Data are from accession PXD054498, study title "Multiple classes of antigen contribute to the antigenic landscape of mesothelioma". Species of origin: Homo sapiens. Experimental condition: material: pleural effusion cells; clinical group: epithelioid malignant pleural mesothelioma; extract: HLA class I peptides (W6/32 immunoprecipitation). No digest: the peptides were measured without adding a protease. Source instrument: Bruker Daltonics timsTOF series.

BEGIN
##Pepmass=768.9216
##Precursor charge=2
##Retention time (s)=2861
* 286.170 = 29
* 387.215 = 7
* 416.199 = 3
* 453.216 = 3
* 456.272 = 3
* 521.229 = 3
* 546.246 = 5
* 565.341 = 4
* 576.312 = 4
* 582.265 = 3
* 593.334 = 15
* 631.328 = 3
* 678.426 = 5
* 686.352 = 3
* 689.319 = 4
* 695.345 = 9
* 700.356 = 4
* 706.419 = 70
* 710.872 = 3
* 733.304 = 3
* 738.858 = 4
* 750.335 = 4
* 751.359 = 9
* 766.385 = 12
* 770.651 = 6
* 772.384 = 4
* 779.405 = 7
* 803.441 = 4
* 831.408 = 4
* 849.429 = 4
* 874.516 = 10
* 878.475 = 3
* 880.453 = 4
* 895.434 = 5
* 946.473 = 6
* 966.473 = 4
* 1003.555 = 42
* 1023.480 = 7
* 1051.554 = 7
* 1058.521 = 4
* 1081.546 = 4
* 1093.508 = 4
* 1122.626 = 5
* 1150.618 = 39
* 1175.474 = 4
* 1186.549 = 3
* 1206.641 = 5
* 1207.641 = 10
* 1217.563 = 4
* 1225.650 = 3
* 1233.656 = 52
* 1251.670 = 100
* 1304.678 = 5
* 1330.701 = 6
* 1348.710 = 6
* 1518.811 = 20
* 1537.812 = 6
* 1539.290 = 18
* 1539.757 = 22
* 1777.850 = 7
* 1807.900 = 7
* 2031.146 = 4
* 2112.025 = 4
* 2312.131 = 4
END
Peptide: VTLAAHLPAEFTPAV (99%)
Chemical formula: C72H113N17O20; Mass error: -4.0 ppm; Bonds covered: 9 of 14; Observed mass: 1535.829 Da; Residues whose order the peaks leave open: V1-A5, A14-V15
Fragment matches: {"y3": 286.17, "y4": 387.22, "y8": 831.41, "y10": 1081.55, "b5": 456.27, "b6": 593.33, "b7": 706.42, "b8": 803.44, "b9": 874.52, "b10": 1003.56, "b11": 1150.62, "b12": 1251.67, "b13": 1348.71, "b12-H2O": 1233.66, "b13-H2O": 1330.70, "a6": 565.34, "a7": 678.43, "a11": 1122.63, "int(PAEFT)": 546.25}